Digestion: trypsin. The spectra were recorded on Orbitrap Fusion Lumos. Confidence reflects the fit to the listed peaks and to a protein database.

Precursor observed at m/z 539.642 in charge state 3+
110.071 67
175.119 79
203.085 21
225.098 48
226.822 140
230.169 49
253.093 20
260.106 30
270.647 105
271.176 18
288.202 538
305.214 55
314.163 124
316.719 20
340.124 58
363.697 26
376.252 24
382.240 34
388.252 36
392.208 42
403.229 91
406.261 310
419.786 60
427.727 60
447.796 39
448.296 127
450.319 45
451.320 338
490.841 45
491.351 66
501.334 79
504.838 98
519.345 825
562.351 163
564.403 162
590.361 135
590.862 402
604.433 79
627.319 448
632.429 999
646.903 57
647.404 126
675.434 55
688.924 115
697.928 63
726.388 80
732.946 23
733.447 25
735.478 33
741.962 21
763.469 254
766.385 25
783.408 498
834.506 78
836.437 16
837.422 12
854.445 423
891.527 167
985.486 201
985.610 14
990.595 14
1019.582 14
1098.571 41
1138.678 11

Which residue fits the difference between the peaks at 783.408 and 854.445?
It works out to 71.037, which fits alanine (A) (residue mass 71.037).

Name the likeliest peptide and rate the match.
(tmtpro)-TLLMAGVSHDLR
How sure: firm

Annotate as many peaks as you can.
175.12 is y1, 288.20 is y2, 403.23 is y3, 270.65 is y4²⁺, 627.32 is y5, 314.16 is y5²⁺, 726.39 is y6, 363.70 is y6²⁺, 783.41 is y7, 392.21 is y7²⁺, 854.45 is y8, 427.73 is y8²⁺, 985.49 is y9, 1098.57 is y10, 406.26 is b1, 519.35 is b2, 632.43 is b3, 763.47 is b4, 834.51 is b5, 891.53 is b6, 990.60 is b7, 271.18 is y2-NH3, 766.39 is y7-NH3, 836.44 is y8-H2O, 837.42 is y8-NH3, 501.33 is b2-H2O, 491.35 is a2, 604.43 is a3, 735.48 is a4, 203.09 is internal MA, 225.10 is internal SH, 253.09 is internal HD, 260.11 is internal MAG, 340.12 is internal SHD, 110.07 is imm(H), 305.21 is tag ion